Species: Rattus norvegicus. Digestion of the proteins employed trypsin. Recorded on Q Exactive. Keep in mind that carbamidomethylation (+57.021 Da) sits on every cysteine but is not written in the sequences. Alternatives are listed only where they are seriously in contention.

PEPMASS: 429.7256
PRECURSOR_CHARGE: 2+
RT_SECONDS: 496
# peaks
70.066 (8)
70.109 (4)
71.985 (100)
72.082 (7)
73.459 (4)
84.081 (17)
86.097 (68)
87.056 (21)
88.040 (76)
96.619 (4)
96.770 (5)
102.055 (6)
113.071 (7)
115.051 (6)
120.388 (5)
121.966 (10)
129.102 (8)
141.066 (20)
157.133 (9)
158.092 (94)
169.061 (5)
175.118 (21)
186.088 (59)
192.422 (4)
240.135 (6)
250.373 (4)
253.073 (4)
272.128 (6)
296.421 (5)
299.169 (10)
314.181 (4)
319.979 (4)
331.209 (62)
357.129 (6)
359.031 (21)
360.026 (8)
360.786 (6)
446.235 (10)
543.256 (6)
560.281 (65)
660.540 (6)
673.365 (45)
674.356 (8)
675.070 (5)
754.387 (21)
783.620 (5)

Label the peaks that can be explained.
175.118 [y1 +R] | 331.209 [y3 +GV] | 446.235 [y4 +D] | 560.281 [y5 +N] | 673.365 [y6 +I] | 186.088 [b2 +NA] | 299.169 [b3 +I] | 314.181 [y3-NH3] | 543.256 [y5-NH3] | 272.128 [y5-NH3 2+] | 169.061 [b2-NH3] | 87.056 [a1] | 158.092 [a2] | 72.082 [V immonium] | 86.097 [L/I immonium] | 88.040 [D immonium]

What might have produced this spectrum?
NAINDGVR
Assignment confidence: 99%
Also possible: none in contention

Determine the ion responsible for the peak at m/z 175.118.
mz=175.118; ion=y1; description=the last residue (R), charge 1+

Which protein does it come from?
Leukocyte cell-derived chemotaxin-2 (Lect2, A6KAM7), residues 85 to 92.